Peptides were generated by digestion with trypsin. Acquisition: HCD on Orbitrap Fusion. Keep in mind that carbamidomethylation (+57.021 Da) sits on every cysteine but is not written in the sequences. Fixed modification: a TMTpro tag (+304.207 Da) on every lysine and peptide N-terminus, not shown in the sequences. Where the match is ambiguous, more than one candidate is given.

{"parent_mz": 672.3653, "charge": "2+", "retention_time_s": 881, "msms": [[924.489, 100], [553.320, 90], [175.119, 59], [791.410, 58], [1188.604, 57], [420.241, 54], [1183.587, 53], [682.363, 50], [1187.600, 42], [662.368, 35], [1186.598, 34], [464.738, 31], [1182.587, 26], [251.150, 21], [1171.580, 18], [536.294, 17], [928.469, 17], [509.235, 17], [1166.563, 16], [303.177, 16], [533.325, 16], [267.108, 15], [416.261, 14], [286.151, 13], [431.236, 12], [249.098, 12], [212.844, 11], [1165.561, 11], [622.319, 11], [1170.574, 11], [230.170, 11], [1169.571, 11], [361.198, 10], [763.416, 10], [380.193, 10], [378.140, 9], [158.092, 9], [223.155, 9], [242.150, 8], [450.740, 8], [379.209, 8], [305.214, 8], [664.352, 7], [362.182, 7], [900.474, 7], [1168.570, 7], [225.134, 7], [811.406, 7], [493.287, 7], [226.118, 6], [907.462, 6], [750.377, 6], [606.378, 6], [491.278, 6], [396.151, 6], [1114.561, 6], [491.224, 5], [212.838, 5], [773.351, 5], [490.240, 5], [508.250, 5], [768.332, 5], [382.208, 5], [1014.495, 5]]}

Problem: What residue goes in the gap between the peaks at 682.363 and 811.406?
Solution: The step is 129.043; glutamate (E) has residue mass 129.043 and matches it.

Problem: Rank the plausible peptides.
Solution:
- DIEEHLQR [very strong, 99%]

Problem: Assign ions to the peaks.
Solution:
- y1-NH3, 158.092
- y1, 175.119
- internal HL-CO, 223.155
- internal LQ, 242.150
- internal EH-H2O, 249.098
- internal HL, 251.150
- internal EH, 267.108
- y2-NH3, 286.151
- y2, 303.177
- intact tag, 305.214
- internal EHL-H2O, 362.182
- internal EEH-H2O, 378.140
- internal HLQ, 379.209
- internal EHL, 380.193
- internal EEH, 396.151
- y3, 416.261
- b1, 420.241
- b5++, 464.738
- internal EHLQ, 508.250
- internal IEEH, 509.235
- b2, 533.325
- y4-NH3, 536.294
- y4, 553.320
- b3, 662.368
- y5-H2O, 664.352
- y5, 682.363
- a4, 763.416
- b4, 791.410
- y6, 811.406
- a5, 900.474
- y7-NH3, 907.462
- y7, 924.489
- b5, 928.469

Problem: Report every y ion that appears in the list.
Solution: y1, y2, y3, y4, y5, y6 and y7.

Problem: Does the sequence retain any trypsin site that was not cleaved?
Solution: There are none.